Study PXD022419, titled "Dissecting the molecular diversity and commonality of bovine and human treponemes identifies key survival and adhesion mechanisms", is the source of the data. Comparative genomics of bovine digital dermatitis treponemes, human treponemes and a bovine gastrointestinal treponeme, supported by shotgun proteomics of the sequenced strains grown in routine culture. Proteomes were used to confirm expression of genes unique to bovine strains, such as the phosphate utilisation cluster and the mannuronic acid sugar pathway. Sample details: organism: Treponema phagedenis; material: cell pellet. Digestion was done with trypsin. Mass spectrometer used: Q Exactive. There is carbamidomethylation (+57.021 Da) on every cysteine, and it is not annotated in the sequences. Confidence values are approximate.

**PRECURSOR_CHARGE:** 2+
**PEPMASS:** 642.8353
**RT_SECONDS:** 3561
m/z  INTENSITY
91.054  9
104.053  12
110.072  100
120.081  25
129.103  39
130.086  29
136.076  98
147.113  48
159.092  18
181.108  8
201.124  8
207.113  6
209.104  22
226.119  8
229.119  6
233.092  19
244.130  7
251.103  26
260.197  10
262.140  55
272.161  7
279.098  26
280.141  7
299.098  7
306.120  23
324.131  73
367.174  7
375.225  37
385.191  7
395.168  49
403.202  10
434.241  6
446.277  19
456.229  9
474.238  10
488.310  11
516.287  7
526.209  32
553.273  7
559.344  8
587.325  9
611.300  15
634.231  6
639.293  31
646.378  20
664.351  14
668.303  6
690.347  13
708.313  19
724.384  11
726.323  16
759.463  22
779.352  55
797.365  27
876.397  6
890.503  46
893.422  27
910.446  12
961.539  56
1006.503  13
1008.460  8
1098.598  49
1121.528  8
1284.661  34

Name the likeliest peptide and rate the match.
DAHAMLSAILDK
How sure: 0.99

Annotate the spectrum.
y1 at 147.113, y2 at 262.140, y3 at 375.225, y4 at 488.310, y5 at 559.344, y6 at 646.378, y7 at 759.463, y8 at 890.503, y9 at 961.539, y10 at 1098.598, b3 at 324.131, b4 at 395.168, b5 at 526.209, b6 at 639.293, b7 at 726.323, b8 at 797.365, b9 at 910.446, y1-H2O at 129.103, y1-NH3 at 130.086, y2-H2O at 244.130, b3-H2O at 306.120, b7-H2O at 708.313, b8-H2O at 779.352, a4 at 367.174, a6 at 611.300, precursor at 1284.661, int(AH-CO) at 181.108, int(LS) at 201.124, int(AH) at 209.104, int(LD) at 229.119, int(LSA) at 272.161, int(AHA) at 280.141, int(AMLS) at 403.202, imm. M at 104.053, imm. H at 110.072

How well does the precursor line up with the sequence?
The computed m/z is 642.8345; the error is therefore +1.3 ppm.

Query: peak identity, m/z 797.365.
It is b8 at m/z 797.365: the first 8 residues (DAHAMLSA), charge 1+.

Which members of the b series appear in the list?
b3, b4, b5, b6, b7, b8 and b9.